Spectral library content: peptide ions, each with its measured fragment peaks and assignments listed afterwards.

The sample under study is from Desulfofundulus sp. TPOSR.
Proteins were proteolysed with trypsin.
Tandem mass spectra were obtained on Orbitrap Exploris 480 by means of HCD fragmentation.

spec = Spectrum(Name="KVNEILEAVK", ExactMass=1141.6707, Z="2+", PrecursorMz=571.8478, mz_array=np.array([101.072,101.108,102.055,104.054,110.072,120.082,129.103,130.087,136.076,143.119,147.114,165.056,167.020,171.114,175.120,182.082,183.114,183.150,189.070,200.141,201.124,211.146,213.088,226.156,228.172,229.120,244.096,244.135,244.166,246.182,260.199,293.116,317.221,359.197,387.201,446.265,450.709,451.214,458.250,485.249,518.971,524.262,543.283,545.297,554.313,555.302,559.350,561.986,562.313,562.760,563.337,563.824,567.308,568.348,582.311,584.340,586.406,590.319,599.328,604.997,605.332,615.321,616.343,625.331,643.005,643.335,647.685,648.678,648.805,649.010,649.337,656.377,661.319,662.333,667.418,672.438,672.859,686.374,686.708,687.038,696.382,697.411,753.401,784.426,789.401,798.455,801.469,809.425,824.442,825.411,826.467,827.437,855.495,897.511,915.518,916.532,955.517,996.579,1013.556,1014.586]), intensity_array=np.array([6,6,12,15,8,9,100,15,22,4,30,4,12,4,16,12,10,11,5,6,14,4,5,6,6,6,4,5,47,9,4,6,8,6,8,4,4,4,5,19,7,6,4,6,5,8,9,5,9,4,13,7,4,60,5,7,5,4,6,25,12,4,5,4,6,6,5,50,4,37,11,4,10,4,12,5,5,35,29,10,5,5,5,4,5,5,8,7,6,4,12,7,10,23,47,13,4,9,5,26]), assignment=["","a1","immonium E","","","","y1-H2O","y1-NH3","","","y1","","","","","","","","","","","b2-NH3","","","b2","","","","","y2","","","y3","","","y4","","","","","","","","","","","y5","","","","p-NH3^2","","b5-NH3","","","b5","","","","","","","","","","","","","","","","","","","","y6","","","","","","","","","","","y7","","","","b7","","","b8","y8","","","b9","","y9"])
Assignment confidence: 99%

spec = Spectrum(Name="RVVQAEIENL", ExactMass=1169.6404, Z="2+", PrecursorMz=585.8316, mz_array=np.array([102.056,102.063,102.838,120.082,129.103,132.103,136.076,159.093,166.087,183.115,187.108,197.130,200.141,201.089,201.124,211.108,212.093,215.141,225.125,226.084,227.068,228.136,229.092,229.119,229.144,242.157,243.136,244.094,245.080,246.146,256.179,268.166,277.676,294.146,311.174,314.174,327.255,328.200,340.149,342.198,355.247,357.179,358.163,367.223,375.190,375.737,398.742,463.266,470.318,483.308,526.348,554.346,576.825,655.391,666.365,683.388,750.479,768.476,778.462,796.279,796.472,796.664,881.524,897.523,907.507,908.495,914.411,925.276,925.517,942.532,1011.569,1022.535,1039.559,1040.546]), intensity_array=np.array([18,1,2,1,2,9,2,1,2,2,4,3,3,3,2,1,7,3,1,6,2,3,2,14,1,1,6,4,1,20,2,1,3,13,2,1,2,2,4,8,7,6,6,1,2,1,4,2,1,14,3,17,2,5,2,100,1,14,3,1,45,1,2,15,2,2,3,2,55,1,2,3,15,37]), assignment=["immonium E","","","","","y1","","","","","","","","internal AE","","","","internal EI-CO","internal EI-H2O","internal EN-H2O","","y2-H2O","","y2-NH3","","","internal EI","internal EN","","y2","b2","","b5^2","","","internal AEI","a3","","","b6^2","b3","y3-H2O","y3-NH3","","y3","","b7^2","b8^2","","b4","a5","b5","p-H2O^2","a6","b6-NH3","b6","","a7","b7-H2O","","b7","","","a8","b8-H2O","b8-NH3","","","b8","","a9","b9-NH3","b9",""])
Assignment confidence: 99%